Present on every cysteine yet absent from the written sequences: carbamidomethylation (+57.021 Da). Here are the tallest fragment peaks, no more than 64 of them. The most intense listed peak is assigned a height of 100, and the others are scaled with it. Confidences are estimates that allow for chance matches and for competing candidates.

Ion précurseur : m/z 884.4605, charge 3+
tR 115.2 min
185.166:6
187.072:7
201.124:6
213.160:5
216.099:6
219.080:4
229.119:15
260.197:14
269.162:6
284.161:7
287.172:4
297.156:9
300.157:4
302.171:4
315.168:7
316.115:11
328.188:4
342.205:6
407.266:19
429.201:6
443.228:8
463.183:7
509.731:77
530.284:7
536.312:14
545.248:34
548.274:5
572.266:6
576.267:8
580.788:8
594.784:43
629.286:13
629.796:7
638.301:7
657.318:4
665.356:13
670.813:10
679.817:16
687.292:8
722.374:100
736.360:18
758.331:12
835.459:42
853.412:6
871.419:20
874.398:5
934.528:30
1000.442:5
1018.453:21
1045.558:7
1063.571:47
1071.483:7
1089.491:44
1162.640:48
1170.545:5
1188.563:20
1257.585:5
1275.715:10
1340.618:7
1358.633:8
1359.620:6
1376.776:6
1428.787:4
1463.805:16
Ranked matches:
- AGSVQEDALM[+15.9949]AVSTLVEVLGEEFLK (0.90)
Calculated mass: 2650.3412 Da
Mass error: +7.0 ppm
Cleavages seen: 21 of 24
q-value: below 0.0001
Annotation: y2 +LK (260.197) | y3 +F (407.266) | y4 +E (536.312) | y5 +E (665.356) | y6 +G (722.374) | y7 +L (835.459) | y8 +V (934.528) | y9 +E (1063.571) | y10 +V (1162.640) | y11 +L (1275.715) | y12 +T (1376.776) | y13 +S (1463.805) | b3 +AGS (216.099) | b4 +V (315.168) | b5 +Q (443.228) | b6 +E (572.266) | b7 +D (687.292) | b8 +A (758.331) | b9 +L (871.419) | b10 +M[+15.9949] (1018.453) | b11 +A (1089.491) | b12 +V (1188.563) | y9-H2O (1045.558) | b4-H2O (297.156) | b9-H2O (853.412) | b10-H2O (1000.442) | b11-H2O (1071.483) | b12-H2O (1170.545) | b13-H2O (1257.585) | b14-H2O (1358.633) | b14-NH3 (1359.620) | a4 (287.172) | LV-CO internal (185.166) | DA internal (187.072) | VE-CO internal (201.124) | LV internal (213.160) | M[+15.9949]A internal (219.080) | VE internal (229.119) | STL-H2O internal (284.161) | DAL internal (300.157) | STL internal (302.171) | EDA internal (316.115) | VEV internal (328.188) | LVE internal (342.205) | EDAL internal (429.201) | GEEF internal (463.183)

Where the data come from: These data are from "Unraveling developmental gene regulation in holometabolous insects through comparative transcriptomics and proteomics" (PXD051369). Taxonomy: Bombyx mori. The sample: material: whole animal; time: pupa, day 3 post-pupation; stage: pupa. The digesting enzyme was trypsin. Fragmentation: HCD; instrument: Orbitrap Exploris 480.